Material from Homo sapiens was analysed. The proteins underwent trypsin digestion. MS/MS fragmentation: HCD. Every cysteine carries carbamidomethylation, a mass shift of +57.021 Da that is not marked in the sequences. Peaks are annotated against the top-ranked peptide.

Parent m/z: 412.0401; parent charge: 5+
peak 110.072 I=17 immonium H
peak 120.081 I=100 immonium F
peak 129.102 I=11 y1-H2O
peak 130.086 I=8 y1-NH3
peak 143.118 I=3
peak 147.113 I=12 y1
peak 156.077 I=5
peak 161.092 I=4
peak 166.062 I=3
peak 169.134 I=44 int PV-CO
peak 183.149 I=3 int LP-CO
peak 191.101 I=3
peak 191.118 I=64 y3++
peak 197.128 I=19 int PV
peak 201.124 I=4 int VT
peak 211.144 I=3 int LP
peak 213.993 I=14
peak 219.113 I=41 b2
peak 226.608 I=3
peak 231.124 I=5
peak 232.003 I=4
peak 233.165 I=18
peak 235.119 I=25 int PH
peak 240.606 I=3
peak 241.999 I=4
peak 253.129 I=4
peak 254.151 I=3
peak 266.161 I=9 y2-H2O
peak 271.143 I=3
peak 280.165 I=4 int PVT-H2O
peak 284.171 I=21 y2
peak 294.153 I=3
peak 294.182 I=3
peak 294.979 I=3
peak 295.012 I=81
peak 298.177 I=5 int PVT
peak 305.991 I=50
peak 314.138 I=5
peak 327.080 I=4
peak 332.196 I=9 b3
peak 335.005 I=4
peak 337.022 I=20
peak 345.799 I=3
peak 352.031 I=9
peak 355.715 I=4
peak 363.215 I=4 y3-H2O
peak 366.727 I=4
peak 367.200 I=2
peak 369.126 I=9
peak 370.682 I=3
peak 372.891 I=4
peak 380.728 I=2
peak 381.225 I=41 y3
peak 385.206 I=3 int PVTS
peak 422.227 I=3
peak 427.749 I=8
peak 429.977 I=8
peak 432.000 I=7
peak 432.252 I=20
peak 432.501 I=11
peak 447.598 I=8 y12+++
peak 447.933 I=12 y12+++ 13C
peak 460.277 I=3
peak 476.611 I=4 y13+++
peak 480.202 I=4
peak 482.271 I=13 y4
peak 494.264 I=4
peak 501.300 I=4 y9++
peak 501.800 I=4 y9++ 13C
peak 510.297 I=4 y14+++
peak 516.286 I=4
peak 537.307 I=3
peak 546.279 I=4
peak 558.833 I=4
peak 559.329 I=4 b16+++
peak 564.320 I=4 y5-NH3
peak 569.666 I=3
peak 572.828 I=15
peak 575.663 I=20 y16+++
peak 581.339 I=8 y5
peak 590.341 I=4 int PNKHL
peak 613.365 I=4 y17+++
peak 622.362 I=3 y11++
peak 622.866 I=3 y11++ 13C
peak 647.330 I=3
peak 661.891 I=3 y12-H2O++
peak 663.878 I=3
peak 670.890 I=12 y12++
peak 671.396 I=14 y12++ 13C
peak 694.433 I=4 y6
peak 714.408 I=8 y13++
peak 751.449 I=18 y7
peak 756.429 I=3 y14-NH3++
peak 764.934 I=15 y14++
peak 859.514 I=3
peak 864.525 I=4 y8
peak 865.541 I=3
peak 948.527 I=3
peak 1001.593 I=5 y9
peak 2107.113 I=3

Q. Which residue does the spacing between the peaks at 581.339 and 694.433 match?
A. gap=113.094; residue=leucine or isoleucine (L/I); residue mass=113.084

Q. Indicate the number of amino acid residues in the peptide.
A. Residues: 19.

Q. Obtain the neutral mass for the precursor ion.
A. M = (m/z − 1.00728) × 5 = 2055.164 Da.

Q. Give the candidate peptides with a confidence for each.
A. AFLPVTSPNKHLGLVTPHK 99%

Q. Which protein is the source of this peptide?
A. CD83 antigen (CD83, Q01151), residues 183 to 201.

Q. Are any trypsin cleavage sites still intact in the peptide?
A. 1 missed: after K10.

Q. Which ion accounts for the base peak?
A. That peak, m/z 120.081, is immonium F: the immonium ion of phenylalanine.